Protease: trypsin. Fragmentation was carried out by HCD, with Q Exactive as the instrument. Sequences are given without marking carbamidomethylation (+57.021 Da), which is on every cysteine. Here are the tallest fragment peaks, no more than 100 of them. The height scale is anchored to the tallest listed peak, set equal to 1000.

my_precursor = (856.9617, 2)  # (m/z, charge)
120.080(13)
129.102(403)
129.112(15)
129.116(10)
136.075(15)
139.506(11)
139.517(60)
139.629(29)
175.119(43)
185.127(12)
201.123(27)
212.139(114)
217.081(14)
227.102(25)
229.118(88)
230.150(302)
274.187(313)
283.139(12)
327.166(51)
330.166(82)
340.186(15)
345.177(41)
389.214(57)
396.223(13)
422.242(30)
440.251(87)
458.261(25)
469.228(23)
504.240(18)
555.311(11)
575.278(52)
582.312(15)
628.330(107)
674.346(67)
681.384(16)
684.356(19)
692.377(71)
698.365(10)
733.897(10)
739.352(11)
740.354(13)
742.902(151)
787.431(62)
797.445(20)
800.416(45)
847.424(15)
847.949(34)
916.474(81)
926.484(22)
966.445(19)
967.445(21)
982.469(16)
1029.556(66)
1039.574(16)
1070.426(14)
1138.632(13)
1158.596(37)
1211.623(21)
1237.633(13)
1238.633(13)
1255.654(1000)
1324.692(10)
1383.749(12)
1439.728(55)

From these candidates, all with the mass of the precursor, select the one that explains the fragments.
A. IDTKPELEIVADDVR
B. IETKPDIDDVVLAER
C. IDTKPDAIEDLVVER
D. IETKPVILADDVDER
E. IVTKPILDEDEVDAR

Option A, IDTKPELEIVADDVR.

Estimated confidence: near certain
Identified fragments: 175.119 is y_1, 274.187 is y_2, 389.214 is y_3, 504.240 is y_4, 575.278 is y_5, 674.346 is y_6, 787.431 is y_7, 916.474 is y_8, 1029.556 is y_9, 1158.596 is y_10, 1255.654 is y_11, 628.330 is y_11^2, 1383.749 is y_12, 692.377 is y_12^2, 742.902 is y_13^2, 800.416 is y_14^2, 229.118 is b_2, 330.166 is b_3, 458.261 is b_4, 555.311 is b_5, 684.356 is b_6, 797.445 is b_7, 926.484 is b_8, 1039.574 is b_9, 1138.632 is b_10, 1324.692 is b_12, 1439.728 is b_13, 1237.633 is y_11-H2O, 1238.633 is y_11-NH3, 733.897 is y_13-H2O^2, 440.251 is b_4-H2O, 201.123 is a_2, 847.949 is precursor-H2O^2, 212.139 is internal-TK-H2O, 217.081 is internal-DT, 227.102 is internal-PE, 230.150 is internal-TK, 327.166 is internal-DTK-H2O, 340.186 is internal-PEL, 345.177 is internal-DTK, 469.228 is internal-PELE, 582.312 is internal-PELEI, 681.384 is internal-PELEIV